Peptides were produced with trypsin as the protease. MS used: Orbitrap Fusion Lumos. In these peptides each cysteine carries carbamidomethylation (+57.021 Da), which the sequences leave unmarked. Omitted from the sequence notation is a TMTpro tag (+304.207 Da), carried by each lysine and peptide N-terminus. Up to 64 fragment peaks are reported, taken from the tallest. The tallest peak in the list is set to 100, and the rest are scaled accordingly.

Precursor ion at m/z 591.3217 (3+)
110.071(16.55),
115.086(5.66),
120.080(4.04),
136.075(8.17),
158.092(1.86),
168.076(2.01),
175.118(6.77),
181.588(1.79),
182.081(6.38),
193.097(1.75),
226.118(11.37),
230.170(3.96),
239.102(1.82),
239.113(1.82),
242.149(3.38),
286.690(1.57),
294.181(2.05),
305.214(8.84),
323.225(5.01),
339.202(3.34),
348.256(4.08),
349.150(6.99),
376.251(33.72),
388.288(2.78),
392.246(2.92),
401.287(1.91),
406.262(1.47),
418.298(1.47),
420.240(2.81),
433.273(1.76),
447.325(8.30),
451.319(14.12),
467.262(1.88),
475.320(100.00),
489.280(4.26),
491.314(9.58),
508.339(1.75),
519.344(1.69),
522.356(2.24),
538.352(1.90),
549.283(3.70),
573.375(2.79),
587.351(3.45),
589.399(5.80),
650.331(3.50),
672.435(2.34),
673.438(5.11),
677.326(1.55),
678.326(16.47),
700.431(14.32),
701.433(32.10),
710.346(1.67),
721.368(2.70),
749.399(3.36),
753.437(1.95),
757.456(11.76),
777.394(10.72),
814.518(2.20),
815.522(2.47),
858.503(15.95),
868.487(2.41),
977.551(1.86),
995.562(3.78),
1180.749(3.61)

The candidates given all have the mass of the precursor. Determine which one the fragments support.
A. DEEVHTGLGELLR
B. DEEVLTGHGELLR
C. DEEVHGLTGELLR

Answer: A, DEEVHTGLGELLR. Matches among the b and y ions: 12 for A, 9 for B and 10 for C.

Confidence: very high
Assignments: 175.118: y1+ | 401.287: y3+ | 587.351: y5+ | 294.181: y5++ | 700.431: y6+ | 757.456: y7+ | 858.503: y8+ | 995.562: y9+ | 420.240: b1+ | 549.283: b2+ | 678.326: b3+ | 777.394: b4+ | 158.092: y1-NH3+ | 977.551: y9-H2O+ | 489.280: y9-H2O++ | 677.326: b10-H2O++ | 392.246: a1+ | 650.331: a3+ | 749.399: a4+ | 110.071: immonium H | 305.214: intact tag